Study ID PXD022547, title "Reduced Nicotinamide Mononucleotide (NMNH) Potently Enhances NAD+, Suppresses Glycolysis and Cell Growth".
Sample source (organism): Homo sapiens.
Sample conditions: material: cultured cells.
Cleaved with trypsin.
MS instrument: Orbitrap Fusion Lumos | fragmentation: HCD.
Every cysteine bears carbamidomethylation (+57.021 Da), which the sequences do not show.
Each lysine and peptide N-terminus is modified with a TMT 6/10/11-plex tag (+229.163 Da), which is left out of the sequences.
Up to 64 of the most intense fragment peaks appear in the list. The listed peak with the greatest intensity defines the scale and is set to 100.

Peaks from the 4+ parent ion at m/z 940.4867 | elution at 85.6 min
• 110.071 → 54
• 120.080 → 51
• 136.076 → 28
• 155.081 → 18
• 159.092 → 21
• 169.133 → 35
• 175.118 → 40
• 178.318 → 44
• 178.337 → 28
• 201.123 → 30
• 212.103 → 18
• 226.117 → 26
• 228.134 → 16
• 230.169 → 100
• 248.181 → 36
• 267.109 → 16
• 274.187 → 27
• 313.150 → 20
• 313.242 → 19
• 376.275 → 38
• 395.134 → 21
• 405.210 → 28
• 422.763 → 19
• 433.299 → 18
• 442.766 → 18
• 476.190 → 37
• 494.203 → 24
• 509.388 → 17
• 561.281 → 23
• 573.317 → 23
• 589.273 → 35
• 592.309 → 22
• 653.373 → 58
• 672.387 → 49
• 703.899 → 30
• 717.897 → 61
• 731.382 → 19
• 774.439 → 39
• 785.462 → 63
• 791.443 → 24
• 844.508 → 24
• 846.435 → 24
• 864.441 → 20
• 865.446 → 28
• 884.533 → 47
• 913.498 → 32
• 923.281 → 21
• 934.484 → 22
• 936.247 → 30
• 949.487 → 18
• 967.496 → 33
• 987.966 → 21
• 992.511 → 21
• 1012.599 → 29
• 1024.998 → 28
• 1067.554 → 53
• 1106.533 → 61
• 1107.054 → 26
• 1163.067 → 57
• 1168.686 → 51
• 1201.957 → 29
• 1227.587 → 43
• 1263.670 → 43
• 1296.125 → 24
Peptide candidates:
- SQQVIVQGVHELYDLEETPVSWKDDTER [near certain, 99%]
Modifications: only the fixed ones | Formula: C160[13C]8H262N40[15N]2O55 | Mass error: -0.7 ppm | Backbone bonds with an ion: 16 of 27 | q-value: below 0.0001 | Measured neutral mass: 3757.918 Da | Order not shown by the fragments: S1-Q3, G8-V9, L15-E16, E17-T18, P19-W22, K23-D25, T26-E27
Fragment ions:
ion	m/z
y1+	175.118
y3+	405.210
y6+	992.511
y10++	731.382
y12++	846.435
y14++	967.496
y15++	1024.998
y16++	1106.533
y17++	1163.067
y18++	1227.587
y19++	1296.125
b3+	573.317
b4+	672.387
b5+	785.462
b6+	884.533
b7+	1012.599
b9+	1168.686
b10++	653.373
b11++	717.897
b12++	774.439
b14++	913.498
precursor-NH3++++	936.247
internal QV	228.134
internal HE	267.109
immonium H	110.071
immonium Y	136.076
immonium W	159.092
intact tag	230.169